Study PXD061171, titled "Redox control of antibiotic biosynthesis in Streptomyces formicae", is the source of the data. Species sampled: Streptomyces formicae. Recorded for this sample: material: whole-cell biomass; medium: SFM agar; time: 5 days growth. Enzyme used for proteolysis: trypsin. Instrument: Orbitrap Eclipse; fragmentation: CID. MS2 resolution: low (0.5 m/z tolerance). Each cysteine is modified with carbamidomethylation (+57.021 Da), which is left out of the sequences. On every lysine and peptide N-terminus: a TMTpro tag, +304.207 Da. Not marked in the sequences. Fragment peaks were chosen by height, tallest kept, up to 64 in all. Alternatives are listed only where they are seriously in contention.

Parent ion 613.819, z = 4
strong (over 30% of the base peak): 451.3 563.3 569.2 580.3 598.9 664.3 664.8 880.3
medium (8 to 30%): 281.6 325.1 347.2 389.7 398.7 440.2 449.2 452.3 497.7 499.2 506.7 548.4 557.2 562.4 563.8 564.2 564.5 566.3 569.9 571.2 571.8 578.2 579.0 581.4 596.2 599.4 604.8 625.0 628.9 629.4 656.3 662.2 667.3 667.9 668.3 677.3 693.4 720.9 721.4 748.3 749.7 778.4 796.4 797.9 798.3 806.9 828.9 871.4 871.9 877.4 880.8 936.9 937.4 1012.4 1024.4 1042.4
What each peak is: {"y1 +K": 451.3, "y2 +E": 580.3, "y3 +L": 693.4, "y7++": 628.9, "y8++ +A": 664.3, "y9++ +L": 720.9, "y11++ +TD": 828.9, "b2 +NF": 566.3, "b3 +T": 667.3, "b4 +E": 796.4, "b6 +TD": 1012.4, "b7++ +L": 563.3, "b8++ +A": 598.9, "b9++ +D": 656.3, "b10++ +W": 749.7, "b11++ +D": 806.9, "b12++ +F": 880.3, "b13++ +L": 936.9, "b2-H2O": 548.4, "y10++ or b4-H2O": 778.4, "y1 iso1": 452.3, "y2 iso1": 581.4}
What it could be:
1) NFTETDLADWDFLEK: secure
Calculated mass: 2451.2455 Da; Share of listed intensity explained: 49%; Bonds covered: 12 of 14; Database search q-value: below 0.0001; Protein: L-fuco-beta-pyranose dehydrogenase (KY5_0904c, A0A291Q2T6); Protein's organism: Streptomyces formicae; Residues whose order the peaks leave open: N1-F2, T5-D6